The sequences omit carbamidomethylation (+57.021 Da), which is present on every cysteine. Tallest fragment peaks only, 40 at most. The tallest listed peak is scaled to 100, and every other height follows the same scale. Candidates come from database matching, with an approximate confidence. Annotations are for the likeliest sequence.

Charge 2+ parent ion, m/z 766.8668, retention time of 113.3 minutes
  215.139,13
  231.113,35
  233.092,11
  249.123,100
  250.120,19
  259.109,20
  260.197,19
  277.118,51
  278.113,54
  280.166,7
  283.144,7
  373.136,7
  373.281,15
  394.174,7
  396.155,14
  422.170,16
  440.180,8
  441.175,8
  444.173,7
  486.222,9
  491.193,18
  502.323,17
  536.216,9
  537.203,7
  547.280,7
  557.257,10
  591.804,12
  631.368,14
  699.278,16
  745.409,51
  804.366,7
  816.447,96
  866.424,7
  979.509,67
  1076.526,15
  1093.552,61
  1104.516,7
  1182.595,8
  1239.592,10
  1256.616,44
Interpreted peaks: 260.197 is y2 +LK, 373.281 is y3 +L, 502.323 is y4 +E, 631.368 is y5 +E, 745.409 is y6 +N, 816.447 is y7 +A, 979.509 is y8 +Y, 1093.552 is y9 +N, 547.280 is y9++, 1256.616 is y10 +Y, 277.118 is b2 +EF, 440.180 is b3 +Y, 1076.526 is y9-NH3, 1239.592 is y10-NH3, 259.109 is b2-H2O, 422.170 is b3-H2O, 536.216 is b4-H2O, 537.203 is b4-NH3, 699.278 is b5-H2O, 249.123 is a2, 250.120 is internal YN-CO, 278.113 is internal YN, 373.136 is internal NEE, 441.175 is internal YNY, 444.173 is internal ANEE, 486.222 is internal NEEL
What it could be:
1) EFYNYANEELLK (99%)
PTMs: none; Theoretical neutral mass: 1531.7195 Da; Mass error: -0.3 ppm; Explained intensity: 82%; Cleavages seen: 9 of 11; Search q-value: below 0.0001; From protein: ATPase dynein-related AAA domain-containing protein (aq_2011, O67811); Location: 501-512; Taxon: Aquifex aeolicus; Observed mass: 1531.719 Da; Residues the ladder does not order: E1-F2, L11-K12

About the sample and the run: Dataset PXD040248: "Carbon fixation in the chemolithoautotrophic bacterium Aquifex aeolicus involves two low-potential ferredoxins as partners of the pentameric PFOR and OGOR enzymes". Sample source (organism): Aquifex aeolicus. Conditions of this sample: strain: VF5; material: cells; medium: SME mineral medium with H2/CO2 and thiosulfate; time: late exponential phase; extract: soluble fraction. The proteins underwent trypsin digestion. Recorded with HCD fragmentation (instrument: Q Exactive).